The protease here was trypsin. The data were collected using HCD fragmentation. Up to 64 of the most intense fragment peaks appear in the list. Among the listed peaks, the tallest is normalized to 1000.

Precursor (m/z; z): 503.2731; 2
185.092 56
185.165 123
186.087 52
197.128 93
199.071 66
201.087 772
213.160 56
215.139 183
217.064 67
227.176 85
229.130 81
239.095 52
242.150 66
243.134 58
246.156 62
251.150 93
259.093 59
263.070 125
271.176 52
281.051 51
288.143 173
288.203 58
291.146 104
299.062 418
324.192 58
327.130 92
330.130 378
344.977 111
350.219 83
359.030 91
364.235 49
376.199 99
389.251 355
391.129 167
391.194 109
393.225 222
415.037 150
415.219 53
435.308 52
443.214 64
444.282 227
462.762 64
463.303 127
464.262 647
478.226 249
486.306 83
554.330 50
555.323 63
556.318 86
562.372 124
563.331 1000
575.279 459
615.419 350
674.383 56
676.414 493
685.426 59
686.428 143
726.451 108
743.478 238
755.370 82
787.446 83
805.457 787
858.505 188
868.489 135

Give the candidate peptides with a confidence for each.
AEEIVAFAR [0.99]

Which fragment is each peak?
185.165 int IV-CO | 201.087 b2 | 213.160 int IV | 215.139 int EI-CO | 229.130 y2-NH3 | 243.134 int EI | 246.156 y2 | 259.093 int EE | 330.130 b3 | 376.199 y3-NH3 | 393.225 y3 | 415.219 a4 | 443.214 b4 | 464.262 y4 | 563.331 y5 | 676.414 y6 | 787.446 y7-H2O | 805.457 y7
Probable co-eluting peptide: M[Oxidation]DQLITLR, charge 2, m/z 503.27; its peaks: 263.070 b2 | 288.203 y2 | 389.251 y3 | 391.129 b3 | 615.419 y5 | 743.478 y6 | 858.505 y7